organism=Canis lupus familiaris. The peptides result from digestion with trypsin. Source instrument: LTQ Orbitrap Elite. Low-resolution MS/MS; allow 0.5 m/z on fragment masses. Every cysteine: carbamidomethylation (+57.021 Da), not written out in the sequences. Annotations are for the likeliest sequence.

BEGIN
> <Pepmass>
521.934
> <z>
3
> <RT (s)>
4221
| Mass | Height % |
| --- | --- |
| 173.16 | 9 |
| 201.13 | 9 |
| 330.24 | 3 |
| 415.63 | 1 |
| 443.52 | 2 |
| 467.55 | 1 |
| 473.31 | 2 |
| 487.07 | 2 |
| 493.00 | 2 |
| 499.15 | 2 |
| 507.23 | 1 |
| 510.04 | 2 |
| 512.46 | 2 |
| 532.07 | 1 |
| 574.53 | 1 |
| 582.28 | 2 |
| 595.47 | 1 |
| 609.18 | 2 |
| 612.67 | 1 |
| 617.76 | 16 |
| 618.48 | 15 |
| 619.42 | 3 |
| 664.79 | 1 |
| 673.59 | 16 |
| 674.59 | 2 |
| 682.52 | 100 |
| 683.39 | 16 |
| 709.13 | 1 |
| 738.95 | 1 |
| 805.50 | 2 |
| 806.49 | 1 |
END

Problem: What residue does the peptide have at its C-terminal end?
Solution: Lysine, K.

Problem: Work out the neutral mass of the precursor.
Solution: 1562.780 Da, from (m/z − 1.00728) × 3.

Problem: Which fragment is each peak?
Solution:
y13++	682.52
y13-H2O++	673.59
y12++	617.76
a2+	173.16
b2+	201.13
b3+	330.24
y8+	805.50
y8+ 13C	806.49

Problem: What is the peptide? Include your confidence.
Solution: SLESDVKADTSGNLK (99%)